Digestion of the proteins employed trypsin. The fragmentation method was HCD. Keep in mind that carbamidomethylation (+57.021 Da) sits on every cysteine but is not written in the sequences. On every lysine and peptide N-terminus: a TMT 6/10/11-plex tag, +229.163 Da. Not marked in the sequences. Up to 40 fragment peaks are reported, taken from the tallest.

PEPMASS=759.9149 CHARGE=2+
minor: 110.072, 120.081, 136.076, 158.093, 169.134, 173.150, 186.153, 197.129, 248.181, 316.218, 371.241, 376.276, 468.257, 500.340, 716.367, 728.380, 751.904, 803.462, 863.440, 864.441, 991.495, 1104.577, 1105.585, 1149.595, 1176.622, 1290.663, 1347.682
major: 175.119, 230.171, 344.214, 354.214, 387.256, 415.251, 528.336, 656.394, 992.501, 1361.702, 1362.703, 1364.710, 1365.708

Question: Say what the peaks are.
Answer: {"imm F": 120.081, "y1-NH3+": 158.093, "internal-PV-CO": 169.134, "y1+": 175.119, "internal-PV": 197.129, "intact tag": 230.171, "a1+": 316.218, "b1+": 344.214, "y3-NH3+": 354.214, "y3+": 371.241, "a2+": 387.256, "b2+": 415.251, "y4-NH3+": 468.257, "a3+": 500.340, "b3+": 528.336, "b4+": 656.394, "y7+": 716.367, "b5+": 803.462, "y8+": 863.440, "y9+": 991.495, "y10+": 1104.577}

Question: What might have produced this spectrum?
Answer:
  NAIQFSGSNPVR (0.99)